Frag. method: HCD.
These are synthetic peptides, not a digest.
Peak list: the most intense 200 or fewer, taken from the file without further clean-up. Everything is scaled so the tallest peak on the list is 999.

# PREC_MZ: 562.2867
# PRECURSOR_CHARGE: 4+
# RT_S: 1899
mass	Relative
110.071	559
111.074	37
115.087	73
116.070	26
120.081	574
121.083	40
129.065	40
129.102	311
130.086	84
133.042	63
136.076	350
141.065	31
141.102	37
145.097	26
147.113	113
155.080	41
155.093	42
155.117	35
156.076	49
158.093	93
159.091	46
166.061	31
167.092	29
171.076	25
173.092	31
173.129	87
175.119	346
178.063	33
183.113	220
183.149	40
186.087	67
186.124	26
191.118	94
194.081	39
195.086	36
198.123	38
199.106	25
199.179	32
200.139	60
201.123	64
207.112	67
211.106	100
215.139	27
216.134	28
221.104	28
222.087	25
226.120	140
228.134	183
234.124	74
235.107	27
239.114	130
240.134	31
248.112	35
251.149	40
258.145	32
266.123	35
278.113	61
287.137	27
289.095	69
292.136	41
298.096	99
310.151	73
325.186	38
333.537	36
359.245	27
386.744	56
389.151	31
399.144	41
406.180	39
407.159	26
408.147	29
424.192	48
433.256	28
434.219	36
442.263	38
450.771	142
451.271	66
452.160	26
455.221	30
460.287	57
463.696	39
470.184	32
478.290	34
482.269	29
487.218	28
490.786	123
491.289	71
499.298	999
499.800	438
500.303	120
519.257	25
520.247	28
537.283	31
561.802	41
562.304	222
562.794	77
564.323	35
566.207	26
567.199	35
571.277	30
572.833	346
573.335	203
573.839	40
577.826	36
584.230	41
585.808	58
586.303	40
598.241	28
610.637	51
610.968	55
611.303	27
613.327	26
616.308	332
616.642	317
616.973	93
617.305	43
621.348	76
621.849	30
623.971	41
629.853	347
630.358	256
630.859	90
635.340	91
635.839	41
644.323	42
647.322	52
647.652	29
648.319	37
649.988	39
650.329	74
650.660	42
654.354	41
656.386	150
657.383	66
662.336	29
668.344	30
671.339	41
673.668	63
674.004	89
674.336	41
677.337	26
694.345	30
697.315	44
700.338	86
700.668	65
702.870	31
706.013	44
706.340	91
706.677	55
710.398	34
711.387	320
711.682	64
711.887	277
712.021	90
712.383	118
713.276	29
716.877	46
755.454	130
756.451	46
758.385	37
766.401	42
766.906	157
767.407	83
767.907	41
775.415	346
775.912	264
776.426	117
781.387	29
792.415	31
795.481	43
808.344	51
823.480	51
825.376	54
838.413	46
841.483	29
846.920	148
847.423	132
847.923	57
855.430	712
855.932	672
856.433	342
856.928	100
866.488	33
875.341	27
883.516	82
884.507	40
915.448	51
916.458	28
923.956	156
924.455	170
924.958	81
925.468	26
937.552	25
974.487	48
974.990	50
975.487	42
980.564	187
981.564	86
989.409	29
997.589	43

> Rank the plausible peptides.
LNATHC[+57.0215]QYNFPQVGRTALR, almost certain, 99%

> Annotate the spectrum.
* 499.298 = y9(2+)
* 855.430 = y14(2+)
* 855.932 = y14(2+) M+1
* 120.081 = imm F
* 110.071 = imm H
* 499.800 = y9(2+) M+1
* 136.076 = imm Y
* 629.853 = y11(2+)
* 175.119 = y1
* 572.833 = y10(2+)
* 775.415 = y13(2+)
* 856.433 = y14(2+) M+2
* 616.308 = y15(3+)
* 711.387 = y12(2+)
* 616.642 = y15(3+) M+1
* 711.887 = y12(2+) M+1
* 775.912 = y13(2+) M+1
* 630.358 = y11(2+) M+1
* 573.335 = y10(2+) M+1
* 980.564 = y9-NH3
* 228.134 = b2
* 924.455 = y15(2+) M+1
* 766.906 = y13-NH3(2+)
* 923.956 = y15(2+)
* 656.386 = y6-NH3
* 846.920 = y14-NH3(2+)
* 450.771 = y8(2+)
* 226.120 = internal PQ
* 847.423 = y14-NH3(2+) M+1
* 755.454 = y7-NH3
* 239.114 = internal TH
* 490.786 = y9-NH3(2+)
* 500.303 = y9(2+) M+2
* 712.383 = y12(2+) M+2
* 856.928 = y14(2+) M+3
* 211.106 = b2-NH3
* 298.096 = internal HC[+57.0215]
* 616.973 = y15(3+) M+2
* 158.093 = y1-NH3
* 712.021 = y18(3+) M+1
* 630.859 = y11(2+) M+2
* 674.004 = y17(3+) M+1
* 981.564 = y9-NH3 M+1
* 767.407 = y13-NH3(2+) M+1
* 883.516 = y8-NH3
* 924.958 = y15(2+) M+2
* 310.151 = internal ATH
* 491.289 = y9-NH3(2+) M+1
* 289.095 = internal C[+57.0215]Q
* 186.087 = internal NA
* 451.271 = y8(2+) M+1
* 657.383 = y6-NH3 M+1
* 711.682 = y18(3+)
* 673.668 = y17(3+)
* 133.042 = imm C(cam)
* 278.113 = internal YN
* 200.139 = a2
* 847.923 = y14-NH3(2+) M+2
* 460.287 = y4
* 386.744 = y7(2+)
* 808.344 = b7-NH3
* 915.448 = y15-NH3(2+)
* 974.990 = y16(2+) M+1
* 424.192 = internal NATH
* 974.487 = y16(2+)
* 756.451 = y7-NH3 M+1
* 697.315 = b6
* 997.589 = y9
* 617.305 = y15(3+) M+3
* 975.487 = y16(2+) M+2
* 399.144 = internal THC[+57.0215]
* 155.080 = internal AT-H2O
* 767.907 = y13-NH3(2+) M+2
* 674.336 = y17(3+) M+2
* 121.083 = imm F M+1
* 573.839 = y10(2+) M+2
* 649.988 = y16(3+)
* 442.263 = y8-NH3(2+)
* 198.123 = internal PQ-CO
* 325.186 = internal PQV
* 111.074 = imm H M+1
* 564.323 = y10-NH3(2+)
* 470.184 = internal ATHC[+57.0215]
* 173.092 = internal AT
* 702.870 = y12-NH3(2+)
* 537.283 = b5
* 520.247 = b5-NH3
* 221.104 = internal TH-H2O
* 287.137 = internal NAT
* 145.097 = internal AT-CO
* 452.160 = internal C[+57.0215]QY

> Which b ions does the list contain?
b2, b5 and b6.